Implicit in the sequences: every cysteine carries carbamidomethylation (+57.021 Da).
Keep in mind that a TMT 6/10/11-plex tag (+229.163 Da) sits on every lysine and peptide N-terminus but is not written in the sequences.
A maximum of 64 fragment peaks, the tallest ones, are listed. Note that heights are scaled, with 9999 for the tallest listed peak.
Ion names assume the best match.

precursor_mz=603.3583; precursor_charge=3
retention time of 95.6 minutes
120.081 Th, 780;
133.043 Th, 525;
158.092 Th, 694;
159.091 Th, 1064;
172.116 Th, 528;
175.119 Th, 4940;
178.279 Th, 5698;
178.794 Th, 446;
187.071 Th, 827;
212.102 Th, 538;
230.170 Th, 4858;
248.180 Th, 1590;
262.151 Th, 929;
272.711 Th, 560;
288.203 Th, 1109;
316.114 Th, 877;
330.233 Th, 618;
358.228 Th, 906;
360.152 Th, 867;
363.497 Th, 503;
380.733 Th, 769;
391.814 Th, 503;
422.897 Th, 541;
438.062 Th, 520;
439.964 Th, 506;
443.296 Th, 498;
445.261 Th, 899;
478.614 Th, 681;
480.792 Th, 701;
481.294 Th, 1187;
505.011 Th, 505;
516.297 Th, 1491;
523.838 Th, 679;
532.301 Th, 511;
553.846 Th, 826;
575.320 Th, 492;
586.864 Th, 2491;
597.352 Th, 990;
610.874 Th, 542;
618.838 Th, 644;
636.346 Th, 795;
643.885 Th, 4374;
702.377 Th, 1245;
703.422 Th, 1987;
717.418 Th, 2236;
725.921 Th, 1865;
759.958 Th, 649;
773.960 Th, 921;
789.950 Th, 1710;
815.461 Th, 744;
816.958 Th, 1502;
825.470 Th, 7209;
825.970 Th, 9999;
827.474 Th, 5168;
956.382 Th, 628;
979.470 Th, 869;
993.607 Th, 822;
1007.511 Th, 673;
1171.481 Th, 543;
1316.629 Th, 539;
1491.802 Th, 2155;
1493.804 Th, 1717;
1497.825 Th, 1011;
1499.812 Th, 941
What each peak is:
m/z 175.119: y1
m/z 262.151: y2
m/z 636.346: y5
m/z 993.607: y6
m/z 553.846: y7²⁺
m/z 725.921: y10²⁺
m/z 358.228: b1
m/z 445.261: b2
m/z 516.297: b3
m/z 702.377: b4
m/z 815.461: b5
m/z 586.864: b6²⁺
m/z 643.885: b7²⁺
m/z 717.418: b8²⁺
m/z 773.960: b9²⁺
m/z 158.092: y1-NH3
m/z 330.233: a1
m/z 597.352: precursor-H2O³⁺
m/z 120.081: imm(F)
m/z 159.091: imm(W)
m/z 230.170: tag ion
Top candidate: QSAWLKNFLSR
How sure: confident, 99%
Modified residues: only the fixed ones
Formula: C78[13C]8H136N20[15N]2O20
Precursor error: +1.1 ppm
Explained intensity: 36%
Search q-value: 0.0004
Precursor neutral mass: 1807.053 Da
Cleavage: one end was not made by the enzyme
Order not shown by the fragments: none

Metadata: The study's record names Canis lupus familiaris and Angiostrongylus vasorum. The study asks which canine blood proteins are cleaved by excretory/secretory proteins (ESP, containing proteases) of the nematode Angiostrongylus vasorum. Plasma and serum from 5 healthy dogs were incubated with ESP or PBS. N-terminal peptides were enriched by TAILS with TMT10plex labelling, so each run holds all 10 samples of one material, injected in technical triplicate. Experimental condition: material: serum; health: healthy; tmt channels: Angiostrongylus vasorum ESP-treated and PBS control, 5 dogs each; extract: post-polymer N-terminal peptides (TAILS). Enzyme used for proteolysis: trypsin. Instrument: Orbitrap Fusion Lumos; fragmentation: HCD.